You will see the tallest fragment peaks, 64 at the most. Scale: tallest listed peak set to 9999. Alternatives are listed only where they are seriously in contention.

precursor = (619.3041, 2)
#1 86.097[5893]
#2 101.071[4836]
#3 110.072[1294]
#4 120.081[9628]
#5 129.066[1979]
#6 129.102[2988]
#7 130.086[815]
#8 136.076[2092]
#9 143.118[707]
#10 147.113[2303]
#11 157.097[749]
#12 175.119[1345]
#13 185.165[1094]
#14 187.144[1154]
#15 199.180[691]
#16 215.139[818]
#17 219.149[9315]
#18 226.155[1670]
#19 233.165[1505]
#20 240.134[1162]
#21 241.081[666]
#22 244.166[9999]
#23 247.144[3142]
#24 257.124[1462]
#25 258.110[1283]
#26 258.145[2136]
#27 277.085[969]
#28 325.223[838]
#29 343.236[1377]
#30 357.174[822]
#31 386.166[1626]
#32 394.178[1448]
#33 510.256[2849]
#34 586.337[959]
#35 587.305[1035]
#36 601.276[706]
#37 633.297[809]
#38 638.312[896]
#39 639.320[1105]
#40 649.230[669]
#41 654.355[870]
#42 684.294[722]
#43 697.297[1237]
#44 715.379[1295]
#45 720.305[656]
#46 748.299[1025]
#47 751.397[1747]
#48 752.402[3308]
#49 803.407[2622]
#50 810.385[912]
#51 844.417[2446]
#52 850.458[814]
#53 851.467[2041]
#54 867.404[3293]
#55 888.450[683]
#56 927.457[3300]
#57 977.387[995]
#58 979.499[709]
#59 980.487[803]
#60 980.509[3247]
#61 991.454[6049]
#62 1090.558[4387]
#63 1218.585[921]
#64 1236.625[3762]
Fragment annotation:
mz,ion
244.166,y2
120.081,imm(F)
219.149,a2
991.454,y8
927.457,y8-CH4SO
247.144,b2
129.102,y1-H2O
844.417,y7
147.113,y1
226.155,y2-H2O
394.178,b3
343.236,y3
715.379,y6
587.305,parent-CH4SO^2
586.337,y5
325.223,y3-H2O
130.086,y1-NH3
Likeliest peptide: FVM[+15.9949]EEGWVPK (0.99)
Theoretical neutral mass: 1236.5849 Da
Precursor mass error: +7.1 ppm
Share of listed intensity explained: 44%
Cleavages seen: 7 of 9
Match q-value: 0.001
Observed mass: 1236.594 Da
Order not fixed by the main ion series: F1-V2, G6-W7

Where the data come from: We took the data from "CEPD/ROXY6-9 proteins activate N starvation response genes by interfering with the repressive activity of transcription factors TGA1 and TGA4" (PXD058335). Sample from Arabidopsis thaliana. Protein digestion was performed with trypsin. These spectra were measured on Q Exactive HF. The software merged each recognised isotope cluster into one peak at charge 1.